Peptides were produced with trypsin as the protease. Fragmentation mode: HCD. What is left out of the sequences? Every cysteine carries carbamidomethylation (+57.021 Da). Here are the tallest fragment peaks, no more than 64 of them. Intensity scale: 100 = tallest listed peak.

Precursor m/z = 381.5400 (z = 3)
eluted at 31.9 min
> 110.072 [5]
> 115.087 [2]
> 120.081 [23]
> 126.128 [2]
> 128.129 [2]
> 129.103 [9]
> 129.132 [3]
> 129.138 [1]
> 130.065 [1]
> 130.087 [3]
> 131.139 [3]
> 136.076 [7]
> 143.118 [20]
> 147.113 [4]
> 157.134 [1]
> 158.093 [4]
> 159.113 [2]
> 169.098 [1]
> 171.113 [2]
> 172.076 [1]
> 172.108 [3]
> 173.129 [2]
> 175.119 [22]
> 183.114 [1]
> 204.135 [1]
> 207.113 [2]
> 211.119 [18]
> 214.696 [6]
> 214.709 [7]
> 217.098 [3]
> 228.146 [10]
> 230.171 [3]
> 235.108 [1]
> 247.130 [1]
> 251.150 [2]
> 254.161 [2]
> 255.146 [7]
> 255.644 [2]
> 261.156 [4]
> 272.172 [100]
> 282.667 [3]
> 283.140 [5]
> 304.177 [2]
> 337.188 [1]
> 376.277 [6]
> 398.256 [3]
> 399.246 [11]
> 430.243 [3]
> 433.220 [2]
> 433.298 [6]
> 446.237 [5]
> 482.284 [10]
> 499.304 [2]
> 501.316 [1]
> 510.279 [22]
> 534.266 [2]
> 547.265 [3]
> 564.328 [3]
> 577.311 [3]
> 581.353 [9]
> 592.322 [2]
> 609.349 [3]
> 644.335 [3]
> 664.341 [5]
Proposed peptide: ARPGQVFDPR
Certainty: 0.99
Molecular formula: C50H79N17O14; Precursor mass error: -0.9 ppm; Cleavages seen: 5 of 9; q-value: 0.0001; Source protein: Mpv17-like protein 2 (MPV17L2, Q567V2); Measured neutral mass: 1141.598 Da
Fragment assignments: 272.172: y2; 120.081: immonium F; 510.279: b5; 175.119: y1; 211.119: b2-NH3; 482.284: a5; 228.146: b2; 581.353: a6; 255.146: y2-NH3; 283.140: PGQ internal; 158.093: y1-NH3; 609.349: b6; 592.322: b6-NH3; 534.266: y4; 255.644: b5²⁺; 254.161: y2-H2O; 247.130: b5-NH3²⁺